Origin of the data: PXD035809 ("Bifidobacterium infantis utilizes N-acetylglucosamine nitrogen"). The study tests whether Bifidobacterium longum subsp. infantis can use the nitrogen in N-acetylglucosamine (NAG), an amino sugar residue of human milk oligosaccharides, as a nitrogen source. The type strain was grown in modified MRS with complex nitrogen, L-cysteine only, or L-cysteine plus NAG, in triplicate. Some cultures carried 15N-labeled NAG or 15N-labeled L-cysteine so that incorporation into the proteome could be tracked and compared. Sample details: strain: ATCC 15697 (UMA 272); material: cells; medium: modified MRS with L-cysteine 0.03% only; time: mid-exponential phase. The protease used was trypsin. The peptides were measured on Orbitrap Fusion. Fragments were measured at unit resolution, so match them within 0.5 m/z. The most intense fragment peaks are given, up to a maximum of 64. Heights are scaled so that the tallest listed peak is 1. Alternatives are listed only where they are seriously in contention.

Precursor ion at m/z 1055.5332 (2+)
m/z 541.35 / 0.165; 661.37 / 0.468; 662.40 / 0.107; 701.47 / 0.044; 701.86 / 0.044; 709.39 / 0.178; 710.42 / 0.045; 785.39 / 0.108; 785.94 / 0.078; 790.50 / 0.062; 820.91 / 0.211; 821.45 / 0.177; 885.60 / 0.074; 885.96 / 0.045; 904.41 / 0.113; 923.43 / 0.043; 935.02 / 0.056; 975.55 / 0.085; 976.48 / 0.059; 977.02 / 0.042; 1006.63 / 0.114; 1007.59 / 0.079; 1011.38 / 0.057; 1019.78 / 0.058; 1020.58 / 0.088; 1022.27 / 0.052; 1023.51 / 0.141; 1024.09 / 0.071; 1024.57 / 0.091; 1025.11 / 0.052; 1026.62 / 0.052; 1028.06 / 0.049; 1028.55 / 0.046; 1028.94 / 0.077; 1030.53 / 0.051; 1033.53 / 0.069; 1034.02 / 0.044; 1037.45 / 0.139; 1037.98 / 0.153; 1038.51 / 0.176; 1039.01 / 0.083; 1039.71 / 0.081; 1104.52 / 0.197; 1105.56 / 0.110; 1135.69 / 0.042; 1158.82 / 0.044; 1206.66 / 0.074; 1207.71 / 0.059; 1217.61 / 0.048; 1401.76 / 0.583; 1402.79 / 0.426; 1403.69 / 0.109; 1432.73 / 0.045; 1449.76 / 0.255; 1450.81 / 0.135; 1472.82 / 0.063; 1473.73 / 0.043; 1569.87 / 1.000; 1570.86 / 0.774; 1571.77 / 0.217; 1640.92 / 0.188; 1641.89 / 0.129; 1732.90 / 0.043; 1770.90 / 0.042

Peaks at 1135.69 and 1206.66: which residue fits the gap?
Taking the difference yields 70.97, in agreement with alanine (A), residue mass 71.04.

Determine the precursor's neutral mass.
The value is 2109.052 Da, the product of (m/z − 1.00728) and 2.

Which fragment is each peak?
661.37 is y6, 790.50 is y7, 904.41 is y8, 975.55 is y9, 1104.52 is y10, 1217.61 is y11, 1401.76 is y13, 701.47 is y13 2+, 1472.82 is y14, 1569.87 is y15, 785.39 is y15 2+, 1640.92 is y16, 820.91 is y16 2+, 885.60 is y17 2+, 935.02 is y18 2+, 541.35 is b6, 709.39 is b8, 1006.63 is b11, 1135.69 is b12, 1206.66 is b13, 1449.76 is b15, 1432.73 is b15-NH3, 662.40 is y6 iso1, 710.42 is b8 iso1, 976.48 is y9 iso1, 1007.59 is b11 iso1, 1105.56 is y10 iso1, 1207.71 is b13 iso1, 1402.79 is y13 iso1, 1450.81 is b15 iso1, 1473.73 is y14 iso1, 1570.86 is y15 iso1, 1641.89 is y16 iso1

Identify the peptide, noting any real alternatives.
GLAVEAPAPSIEANEPGQFGR
Confidence in the match: 99%

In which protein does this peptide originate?
Alpha-1,4-glucan:maltose-1-phosphate maltosyltransferase (glgE, Q8G784, Bifidobacterium longum), residues 53 to 73.

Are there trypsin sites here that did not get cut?
There are none.

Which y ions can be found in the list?
y6, y7, y8, y9, y10, y11, y13, y14, y15, y16, y17 and y18.

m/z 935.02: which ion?
At m/z 935.02: y18 2+, corresponding to the last 18 residues (VEAPAPSIEANEPGQFGR), charge 2+.